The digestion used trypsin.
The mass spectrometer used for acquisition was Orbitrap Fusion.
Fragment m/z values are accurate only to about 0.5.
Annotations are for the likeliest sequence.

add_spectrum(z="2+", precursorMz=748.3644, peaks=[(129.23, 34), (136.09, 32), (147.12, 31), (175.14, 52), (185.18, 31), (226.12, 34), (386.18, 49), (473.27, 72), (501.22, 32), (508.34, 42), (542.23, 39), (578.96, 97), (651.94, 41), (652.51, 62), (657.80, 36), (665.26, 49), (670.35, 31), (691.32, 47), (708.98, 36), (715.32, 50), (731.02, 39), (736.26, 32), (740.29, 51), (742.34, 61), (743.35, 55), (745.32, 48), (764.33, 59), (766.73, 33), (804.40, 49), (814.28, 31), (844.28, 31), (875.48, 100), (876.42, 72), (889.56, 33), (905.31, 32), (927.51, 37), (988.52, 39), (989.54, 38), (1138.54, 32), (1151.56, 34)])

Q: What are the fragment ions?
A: 175.14 (y1 +R), 691.32 (y5), 804.40 (y6 +L), 875.48 (y7 +A), 988.52 (y8 +I), 1151.56 (y9 +Y), 508.34 (b4), 136.09 (immonium Y), 876.42 (y7 isotope)

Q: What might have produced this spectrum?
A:
  TDQYIALNC[+57.0215]LER (99%)

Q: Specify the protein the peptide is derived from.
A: Phosphonates import ATP-binding protein PhnC 1 (phnC1, Q119J0), residues 119 to 130.

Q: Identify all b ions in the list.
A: b4.